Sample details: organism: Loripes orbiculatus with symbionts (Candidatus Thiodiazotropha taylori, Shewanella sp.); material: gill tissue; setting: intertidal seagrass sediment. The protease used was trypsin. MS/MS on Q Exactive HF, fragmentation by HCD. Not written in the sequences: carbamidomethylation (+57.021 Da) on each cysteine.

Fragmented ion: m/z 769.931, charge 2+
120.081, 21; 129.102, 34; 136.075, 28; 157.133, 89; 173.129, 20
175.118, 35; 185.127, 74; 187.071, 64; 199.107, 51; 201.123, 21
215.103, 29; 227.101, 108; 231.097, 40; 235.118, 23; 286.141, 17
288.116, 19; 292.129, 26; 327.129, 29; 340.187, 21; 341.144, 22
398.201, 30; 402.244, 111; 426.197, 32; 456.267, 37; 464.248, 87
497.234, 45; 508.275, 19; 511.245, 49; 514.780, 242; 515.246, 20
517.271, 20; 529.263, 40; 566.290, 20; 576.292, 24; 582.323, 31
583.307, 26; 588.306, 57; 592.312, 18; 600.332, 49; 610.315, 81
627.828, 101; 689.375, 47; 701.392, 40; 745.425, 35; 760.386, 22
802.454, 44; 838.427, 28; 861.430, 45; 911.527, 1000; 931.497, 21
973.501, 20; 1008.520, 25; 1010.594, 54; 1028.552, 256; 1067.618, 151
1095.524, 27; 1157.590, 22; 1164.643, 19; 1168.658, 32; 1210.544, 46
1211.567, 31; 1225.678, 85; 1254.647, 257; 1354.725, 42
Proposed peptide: ALEGTGVPLIADGGLR [0.99]
Calculated monoisotopic mass: 1537.8464 Da | Cleavages seen: 11 of 15 | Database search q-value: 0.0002 | Order taken from the database: A1-L2, P8-L9, G13-L15
Assignments: 157.133 -> a2; 175.118 -> y1; 185.127 -> b2; 187.071 -> int EG; 288.116 -> int EGT; 402.244 -> y4; 456.267 -> y9++; 511.245 -> b6-H2O; 517.271 -> y5; 529.263 -> b6; 588.306 -> y6; 610.315 -> b7-H2O; 701.392 -> y7; 911.527 -> y9; 1010.594 -> y10; 1067.618 -> y11; 1168.658 -> y12; 1225.678 -> y13; 1354.725 -> y14